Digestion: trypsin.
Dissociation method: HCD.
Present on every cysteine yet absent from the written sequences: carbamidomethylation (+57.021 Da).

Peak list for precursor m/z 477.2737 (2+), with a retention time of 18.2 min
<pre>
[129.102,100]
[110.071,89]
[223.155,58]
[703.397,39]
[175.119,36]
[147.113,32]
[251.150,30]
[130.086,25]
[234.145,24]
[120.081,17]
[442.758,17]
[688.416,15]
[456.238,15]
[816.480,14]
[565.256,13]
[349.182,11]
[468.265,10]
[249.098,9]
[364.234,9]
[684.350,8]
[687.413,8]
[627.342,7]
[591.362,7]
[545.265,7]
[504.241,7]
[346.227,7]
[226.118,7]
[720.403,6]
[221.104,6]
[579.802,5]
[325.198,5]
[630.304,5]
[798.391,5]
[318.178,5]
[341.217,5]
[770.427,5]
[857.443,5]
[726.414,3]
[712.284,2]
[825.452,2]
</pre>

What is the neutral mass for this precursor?
Taking the proton mass 1.00728 off the m/z and then multiplying by 2 gives 952.533 Da.

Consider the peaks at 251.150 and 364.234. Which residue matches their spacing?
Between the peaks lies a gap of 113.084, matching leucine or isoleucine (L/I), for which the residue mass is 113.084.

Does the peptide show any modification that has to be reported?
None.

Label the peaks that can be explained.
y1 (147.113) | y2 (234.145) | y6 (703.397) | y7 (816.480) | b2 (251.150) | b3 (364.234) | b5 (591.362) | b6 (720.403) | y1-H2O (129.102) | y1-NH3 (130.086) | b3-H2O (346.227) | a2 (223.155) | parent-H2O^2 (468.265) | internal-LIN (341.217) | Imm-H (110.071)

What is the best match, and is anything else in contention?
HILINESK (very strong, 99%)

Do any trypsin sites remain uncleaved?
Zero missed sites.

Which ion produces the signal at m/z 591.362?
m/z: 591.362 | Ion: b5 | Description: the first 5 residues (HILIN), charge 1+